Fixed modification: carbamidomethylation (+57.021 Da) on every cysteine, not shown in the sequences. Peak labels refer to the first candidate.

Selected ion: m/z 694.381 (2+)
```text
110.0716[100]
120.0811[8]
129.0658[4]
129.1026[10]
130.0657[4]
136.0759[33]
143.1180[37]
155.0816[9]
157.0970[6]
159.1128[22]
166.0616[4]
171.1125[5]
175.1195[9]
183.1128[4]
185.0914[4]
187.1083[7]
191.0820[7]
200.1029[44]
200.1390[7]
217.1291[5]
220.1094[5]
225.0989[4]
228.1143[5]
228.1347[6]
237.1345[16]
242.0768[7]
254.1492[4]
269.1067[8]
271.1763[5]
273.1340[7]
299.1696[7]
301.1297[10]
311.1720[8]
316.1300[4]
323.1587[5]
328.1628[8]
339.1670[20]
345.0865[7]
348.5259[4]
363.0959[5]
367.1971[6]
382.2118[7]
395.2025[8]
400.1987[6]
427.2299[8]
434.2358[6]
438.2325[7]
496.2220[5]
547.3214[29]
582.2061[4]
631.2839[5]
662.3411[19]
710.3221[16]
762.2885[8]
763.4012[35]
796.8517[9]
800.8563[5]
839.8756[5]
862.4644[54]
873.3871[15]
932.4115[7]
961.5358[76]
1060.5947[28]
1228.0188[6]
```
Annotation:
y1: 175.1195
y4: 434.2358
y5: 547.3214
y6: 662.3411
y7: 763.4012
y8: 862.4644
y9: 961.5358
y10: 1060.5947
b2: 129.0658
b3: 200.1029
b4: 328.1628
b5: 427.2299
internal AQV: 299.1696
Possible peptides:
1) GAAQVVVTDLSATR | 99%
Mods: none
Molecular formula: C58H102N18O21
Explained intensity: 39%
Backbone bonds with an ion: 10 of 13
Species: Homo sapiens
Neutral mass: 1386.747 Da

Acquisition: Derived from Homo sapiens. Fragmentation type: HCD.